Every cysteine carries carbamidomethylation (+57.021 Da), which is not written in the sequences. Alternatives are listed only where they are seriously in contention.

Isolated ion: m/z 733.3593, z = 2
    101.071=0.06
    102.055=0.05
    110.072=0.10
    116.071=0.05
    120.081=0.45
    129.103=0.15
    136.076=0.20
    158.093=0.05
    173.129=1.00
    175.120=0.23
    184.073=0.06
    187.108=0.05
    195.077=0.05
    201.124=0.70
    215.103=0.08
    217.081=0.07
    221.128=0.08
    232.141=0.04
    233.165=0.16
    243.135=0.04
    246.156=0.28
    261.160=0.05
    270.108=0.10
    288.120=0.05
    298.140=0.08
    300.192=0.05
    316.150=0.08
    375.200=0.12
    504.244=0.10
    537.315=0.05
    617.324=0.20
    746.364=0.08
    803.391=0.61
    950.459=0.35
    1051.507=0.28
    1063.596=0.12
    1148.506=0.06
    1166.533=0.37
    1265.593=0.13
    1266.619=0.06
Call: SLVDTFGELEEAR
Estimated confidence: very high, 99%
Precursor error: -3.8 ppm | Explained intensity: 79% | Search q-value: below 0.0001 | Order taken from the database: S1-L2
Fragment assignments:
175.12: y1
246.16: y2
375.20: y3
504.24: y4
617.32: y5
746.36: y6
803.39: y7
950.46: y8
1051.51: y9
1166.53: y10
1265.59: y11
201.12: b2
300.19: b3
158.09: y1-NH3
173.13: a2
187.11: internal VD-CO
215.10: internal VD
217.08: internal DT
243.14: internal EL
298.14: internal VDT-H2O
316.15: internal VDT
102.06: imm(E)
120.08: imm(F)

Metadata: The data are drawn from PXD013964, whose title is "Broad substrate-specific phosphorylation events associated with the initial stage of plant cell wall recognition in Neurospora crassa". The biological source of the sample is Neurospora crassa. Recorded for this sample: strain: FGSC 2489; genotype: wild type; medium: Vogel's salts, pre-grown on 2% sucrose; treatment: D-galacturonic acid + L-rhamnose; dose: 1 mM each; time: 2 minute. The protein sample was treated with trypsin for digestion. Acquisition instrument: Q Exactive.